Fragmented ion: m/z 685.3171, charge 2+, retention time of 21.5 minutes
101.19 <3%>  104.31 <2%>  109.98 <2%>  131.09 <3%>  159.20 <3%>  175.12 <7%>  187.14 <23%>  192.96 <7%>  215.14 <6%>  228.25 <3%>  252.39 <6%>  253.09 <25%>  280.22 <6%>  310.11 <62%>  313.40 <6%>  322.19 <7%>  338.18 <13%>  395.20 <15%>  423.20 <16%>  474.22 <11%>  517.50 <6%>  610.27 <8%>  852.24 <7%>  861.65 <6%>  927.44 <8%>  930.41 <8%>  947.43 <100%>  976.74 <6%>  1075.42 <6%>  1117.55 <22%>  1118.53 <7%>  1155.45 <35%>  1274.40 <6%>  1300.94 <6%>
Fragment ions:
- 175.12: y1 +R
- 338.18: y2 +Y
- 947.43: y7
- 474.22: y7^2
- 1117.55: y9 +GI
- 253.09: b2 +DH
- 310.11: b3 +G
- 423.20: b4 +I
- 930.41: y7-17
- 395.20: a4
- 610.27: int. PPYHD
Plausible peptides:
1) DHGIPPYHDYR (99%)
Mods: none; Chemical formula: C62H84N18O18; Error: -1.1 ppm

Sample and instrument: Sample conditions: run type: standard. Fragment ions were generated by HCD. Material: synthetic peptides.